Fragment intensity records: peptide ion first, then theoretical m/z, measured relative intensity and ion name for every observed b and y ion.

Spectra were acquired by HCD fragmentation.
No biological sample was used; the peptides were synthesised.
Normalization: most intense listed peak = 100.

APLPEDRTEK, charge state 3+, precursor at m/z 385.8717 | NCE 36
147.113 15 y1
169.097 20 b2
267.156 2 y4++
276.155 2 y2
324.669 2 y5++
377.203 4 y3
389.190 3 y6++
437.717 100 y7++
494.259 4 y8++
533.304 20 y4
648.331 48 y5
777.374 76 y6
874.427 53 y7
987.511 2 y8

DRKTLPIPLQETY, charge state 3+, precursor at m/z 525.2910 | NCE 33
182.081 100 y1
272.135 1 b2
283.129 31 y2
307.685 2 b5++
356.211 13 b6++
412.753 33 b7++
461.279 27 b8++
501.278 2 b4
517.821 29 b9++
581.851 26 b10++
614.362 13 b5
646.372 28 b11++
696.896 7 b12++
711.415 3 b6
750.367 2 y6
824.499 37 b7
1034.636 5 b9

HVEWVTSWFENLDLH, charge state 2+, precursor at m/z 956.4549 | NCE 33
156.077 100 y1
237.135 95 b2
269.161 38 y2
366.177 38 b3
384.188 18 y3
497.272 7 y4
552.257 27 b4
611.315 19 y5
651.325 28 b5
740.357 11 y6
752.373 7 b6
839.405 8 b7
887.426 17 y7
1025.484 7 b8
1073.505 10 y8
1160.537 11 y9
1172.552 6 b9
1261.585 22 y10
1301.595 5 b10
1360.653 8 y11
1415.638 4 b11
1528.722 4 b12
1546.733 7 y12
1643.749 8 b13
1675.775 14 y13
1756.833 4 b14

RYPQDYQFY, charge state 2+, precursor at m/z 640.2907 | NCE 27
182.081 29 y1
320.172 11 b2
329.150 36 y2
330.659 6 b5++
412.190 8 b6++
476.220 7 b7++
545.283 12 b4
549.754 10 b8++
660.310 48 b5
823.373 30 b6
951.432 100 b7
1098.500 27 b8

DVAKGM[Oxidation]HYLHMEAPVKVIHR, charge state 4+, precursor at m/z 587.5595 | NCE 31
175.119 33 y1
215.103 36 b2
262.669 16 y4++
286.140 7 b3
312.178 23 y2
326.716 22 y5++
378.179 16 b7++
424.777 21 y7++
425.262 71 y3
439.580 13 y11+++
459.711 14 b8++
460.295 32 y8++
476.885 10 b12+++
477.275 4 y12+++
500.564 17 b13+++
524.330 100 y4
524.817 7 y9++
531.629 8 y13+++
577.315 7 y14+++
584.782 13 b10++
590.337 28 y10++
618.292 5 b6
641.659 6 b17+++
645.334 40 y16+++
650.302 7 b11++
652.425 56 y5
658.866 51 y11++
688.033 24 y17+++
711.712 55 y18+++
714.824 19 b12++
715.408 17 y12++
750.342 52 b13++
751.494 9 y6
755.350 14 b7
796.940 10 y13++
798.869 9 b14++
848.403 26 b15++
848.547 18 y7
865.470 5 y14++
912.450 5 b16++
919.584 8 y8
967.498 6 y16++
1031.498 5 b9
1048.626 5 y9

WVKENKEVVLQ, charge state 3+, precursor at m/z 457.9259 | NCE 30
147.076 100 y1
260.160 22 y2
286.155 15 b2
393.219 2 b6++
457.740 9 b7++
507.274 15 b8++
543.811 3 y9++
556.809 12 b9++
587.340 2 y5
613.351 3 b10++
657.336 5 b5
785.430 3 b6
829.478 1 y7
914.473 2 b7
1013.541 4 b8
1112.610 2 b9

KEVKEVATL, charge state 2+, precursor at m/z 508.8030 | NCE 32
132.102 43 y1
233.150 100 y2
258.145 6 b2
304.187 3 y3
357.213 29 b3
392.732 4 b7++
443.256 19 b8++
485.308 10 b4
614.351 12 b5
660.393 12 y6
713.419 20 b6
759.461 21 y7
784.456 58 b7
885.504 25 b8
888.504 34 y8

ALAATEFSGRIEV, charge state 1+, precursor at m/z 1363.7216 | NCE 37
185.128 69 b2
256.166 100 b3
327.203 33 b4
428.250 19 b5
516.314 16 y4
557.293 21 b6
573.336 12 y5
660.367 16 y6
807.436 48 y7
1004.516 59 b10
1246.643 36 b12

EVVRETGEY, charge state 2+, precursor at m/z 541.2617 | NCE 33
182.081 100 y1
229.118 10 b2
311.124 2 y2
484.288 4 b4
613.330 4 b5
714.378 8 b6
754.337 19 y6
771.400 27 b7
853.405 46 y7
900.442 79 b8
952.473 2 y8

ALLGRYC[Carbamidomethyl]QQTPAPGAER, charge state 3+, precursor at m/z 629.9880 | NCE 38
175.119 21 y1
185.128 23 b2
265.140 16 y5++
432.220 8 y4
511.335 5 b5
529.273 51 y5
600.310 11 y6
680.346 4 b12++
697.363 100 y7
795.876 9 y14++
798.410 14 y8
834.429 6 b7
852.418 17 y15++
926.469 3 y9
962.488 12 b8
1090.546 4 b9
1214.558 2 y11